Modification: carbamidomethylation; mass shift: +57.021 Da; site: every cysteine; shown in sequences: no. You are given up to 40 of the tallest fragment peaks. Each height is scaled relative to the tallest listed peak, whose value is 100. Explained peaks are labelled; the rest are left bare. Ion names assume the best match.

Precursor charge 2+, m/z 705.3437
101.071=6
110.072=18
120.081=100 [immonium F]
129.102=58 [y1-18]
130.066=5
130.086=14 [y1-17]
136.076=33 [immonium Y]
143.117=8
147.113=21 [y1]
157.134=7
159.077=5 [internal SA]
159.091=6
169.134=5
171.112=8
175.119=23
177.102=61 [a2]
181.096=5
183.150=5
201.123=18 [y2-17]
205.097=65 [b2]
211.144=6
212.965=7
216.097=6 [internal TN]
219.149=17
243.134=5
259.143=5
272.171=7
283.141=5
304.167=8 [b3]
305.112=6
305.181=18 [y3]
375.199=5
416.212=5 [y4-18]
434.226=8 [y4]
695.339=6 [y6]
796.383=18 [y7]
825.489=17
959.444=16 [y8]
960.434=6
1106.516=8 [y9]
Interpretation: GFVFYTNFESAK
Confidence in the match: firm, 99%
Could also be: -
Modified residues: none
Calculated monoisotopic mass: 1408.6663 Da
Precursor mass error: +4.6 ppm
Cleavages seen: 8 of 11
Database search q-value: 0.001

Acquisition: Sample origin: Hyphomicrobium sp. MC8b. Recorded for this sample: strain: MC8b; material: cells; medium: mineral minimal medium; time: exponential phase; genome: PRJEB40967. Cleavage enzyme: trypsin. Mass spectrometer used: Q Exactive HF.